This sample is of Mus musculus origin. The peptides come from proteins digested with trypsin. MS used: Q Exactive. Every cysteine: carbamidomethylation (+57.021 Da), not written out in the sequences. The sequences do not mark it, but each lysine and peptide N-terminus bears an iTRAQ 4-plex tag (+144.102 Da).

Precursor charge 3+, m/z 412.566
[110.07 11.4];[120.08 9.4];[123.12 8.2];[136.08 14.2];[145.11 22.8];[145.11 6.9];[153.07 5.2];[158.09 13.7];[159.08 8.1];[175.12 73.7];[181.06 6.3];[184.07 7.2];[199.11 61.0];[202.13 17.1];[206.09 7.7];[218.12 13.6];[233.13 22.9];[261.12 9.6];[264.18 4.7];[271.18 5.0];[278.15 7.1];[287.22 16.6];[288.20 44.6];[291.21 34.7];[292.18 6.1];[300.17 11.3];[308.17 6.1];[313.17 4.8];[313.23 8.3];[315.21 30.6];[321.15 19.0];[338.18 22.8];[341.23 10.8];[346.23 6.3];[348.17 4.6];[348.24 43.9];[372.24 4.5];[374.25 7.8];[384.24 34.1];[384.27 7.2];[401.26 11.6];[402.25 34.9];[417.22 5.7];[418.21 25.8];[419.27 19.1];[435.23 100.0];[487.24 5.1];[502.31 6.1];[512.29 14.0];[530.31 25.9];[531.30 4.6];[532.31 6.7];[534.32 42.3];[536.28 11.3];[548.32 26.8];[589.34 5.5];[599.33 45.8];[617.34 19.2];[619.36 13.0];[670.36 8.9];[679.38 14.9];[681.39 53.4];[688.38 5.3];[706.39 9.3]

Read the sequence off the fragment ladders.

The precursor appears at m/z 412.566 with charge 3+; its neutral mass is 1234.676 Da.

y series read C-terminus first; origin at water plus a proton (19.018):
y1 175.12: +156.10 = R
y2 338.18: +163.06 = Y
y3 435.23: +97.05 = P
y4 548.32: +113.09 = L/I
y5 619.36: +71.04 = A
y6 706.39: +87.03 = S
Taking the last y ion from MH+ leaves 529.29 = residues not identified by this step

Beginning at a proton (1.007), read the b ions from the N-terminus:
b1 202.13: +201.12 = G with the terminal +144.10
b2 315.21: +113.08 = L/I
b3 402.25: +87.04 = S
b4 530.31: +128.06 = Q
b5 617.34: +87.03 = S
b6 688.38: +71.04 = A

Peptide match GLSQSALPYR; calc. mass 1234.679 Da. Note that the steps do not separate L from I.

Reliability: very high
Annotation: 136.08 imm Y | 145.11 tag ion | 158.09 y1-17 | 159.08 int(SA) | 175.12 y1 | 202.13 b1 | 218.12 y3^2 | 233.13 int(PY-28) | 261.12 int(PY) | 287.22 a2 | 315.21 b2 | 321.15 y2-17 | 338.18 y2 | 374.25 a3 | 384.24 b3-18 | 402.25 b3 | 417.22 y3-18 | 418.21 y3-17 | 435.23 y3 | 502.31 a4 | 512.29 b4-18 | 530.31 b4 | 548.32 y4 | 589.34 a5 | 599.33 b5-18 | 617.34 b5 | 619.36 y5 | 670.36 b6-18 | 688.38 b6 | 706.39 y6